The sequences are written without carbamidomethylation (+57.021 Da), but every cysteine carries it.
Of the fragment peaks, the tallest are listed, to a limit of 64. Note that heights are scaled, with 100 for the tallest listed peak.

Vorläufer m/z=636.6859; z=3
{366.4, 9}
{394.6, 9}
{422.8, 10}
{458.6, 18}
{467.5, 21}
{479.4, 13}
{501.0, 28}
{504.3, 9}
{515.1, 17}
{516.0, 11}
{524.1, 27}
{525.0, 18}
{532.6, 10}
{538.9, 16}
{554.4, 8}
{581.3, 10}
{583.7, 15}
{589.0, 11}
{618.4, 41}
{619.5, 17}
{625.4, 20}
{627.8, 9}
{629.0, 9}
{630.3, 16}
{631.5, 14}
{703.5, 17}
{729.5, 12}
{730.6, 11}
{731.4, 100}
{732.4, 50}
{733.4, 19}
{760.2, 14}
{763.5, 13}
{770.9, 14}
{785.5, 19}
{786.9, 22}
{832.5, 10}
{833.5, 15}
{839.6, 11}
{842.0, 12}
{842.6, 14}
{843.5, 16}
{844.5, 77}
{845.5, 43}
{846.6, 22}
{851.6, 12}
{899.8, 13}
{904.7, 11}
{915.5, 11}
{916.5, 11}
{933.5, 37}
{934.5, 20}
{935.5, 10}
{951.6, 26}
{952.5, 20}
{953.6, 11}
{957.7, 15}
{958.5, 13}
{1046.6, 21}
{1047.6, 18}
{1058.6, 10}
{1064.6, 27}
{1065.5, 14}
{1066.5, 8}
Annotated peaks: 366.4 -> y6++, 479.4 -> y8++ or b4, 504.3 -> y4, 618.4 -> y5, 619.5 -> y5 iso1, 731.4 -> y6, 732.4 -> y6 iso1, 763.5 -> b7, 832.5 -> b8-H2O, 844.5 -> y7, 845.5 -> y7 iso1, 933.5 -> b9-H2O, 934.5 -> b9-H2O iso1, 951.6 -> b9, 952.5 -> b9 iso1, 957.7 -> y8, 1046.6 -> b10-H2O, 1047.6 -> b10-H2O iso1, 1058.6 -> y9, 1064.6 -> b10, 1065.5 -> b10 iso1
Candidates:
#1 LVHELNGSTLIINEIDK (firm, 99%)
Modifications: none
Elemental formula: C84H142N22O28
Calculated mass: 1907.0364 Da
Precursor mass error: -0.3 ppm
Share of listed intensity explained: 49%
Backbone bonds with an ion: 7 of 16
Organism: Homo sapiens
Observed mass: 1907.036 Da
Order taken from the database: L1-G7, E14-K17

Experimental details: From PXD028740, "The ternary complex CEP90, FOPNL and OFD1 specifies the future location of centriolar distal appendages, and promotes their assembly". Material from Homo sapiens was analysed. The sample: strain: HEK293 Flp-In T-REx; material: centrosome-nucleus complexes; extract: streptavidin pull-down (BioID). Proteins were cut into peptides with trypsin. The mass spectrometer used was Orbitrap Fusion, with CID as the fragmentation method. Fragment m/z values are accurate only to about 0.5.